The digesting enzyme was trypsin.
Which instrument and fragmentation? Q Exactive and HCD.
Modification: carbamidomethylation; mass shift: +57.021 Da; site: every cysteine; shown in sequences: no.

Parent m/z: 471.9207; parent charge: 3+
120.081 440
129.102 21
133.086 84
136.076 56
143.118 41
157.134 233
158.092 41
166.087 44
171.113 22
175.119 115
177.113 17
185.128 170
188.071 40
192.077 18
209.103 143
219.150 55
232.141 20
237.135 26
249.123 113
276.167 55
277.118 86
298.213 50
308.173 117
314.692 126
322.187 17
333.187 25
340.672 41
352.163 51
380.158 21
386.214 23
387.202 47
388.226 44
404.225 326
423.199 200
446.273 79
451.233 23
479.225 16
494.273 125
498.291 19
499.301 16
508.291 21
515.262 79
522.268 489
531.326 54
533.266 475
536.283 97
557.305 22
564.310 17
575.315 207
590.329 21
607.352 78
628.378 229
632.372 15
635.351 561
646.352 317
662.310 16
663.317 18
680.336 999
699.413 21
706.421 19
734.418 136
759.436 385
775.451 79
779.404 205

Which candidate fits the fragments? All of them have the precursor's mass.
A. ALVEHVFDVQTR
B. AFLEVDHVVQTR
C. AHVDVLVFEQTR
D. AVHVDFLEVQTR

Chosen: C (AHVDVLVFEQTR). Matched ions (b and y): 4 for A, 3 for B, 13 for C and 6 for D.

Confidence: high
Fragment ions: 120.081 is Imm-F, 158.092 is y(1)-NH3, 175.119 is y(1), 209.103 is b(2), 237.135 is internal HV, 249.123 is internal FE-CO, 276.167 is y(2), 277.118 is internal FE, 308.173 is b(3), 340.672 is y(5)^2, 352.163 is internal HVD, 386.214 is y(3)-H2O, 387.202 is y(3)-NH3, 404.225 is y(3), 423.199 is b(4), 451.233 is internal HVDV, 494.273 is a(5), 515.262 is y(4)-H2O, 522.268 is b(5), 533.266 is y(4), 635.351 is b(6), 680.336 is y(5), 706.421 is a(7), 734.418 is b(7), 779.404 is y(6)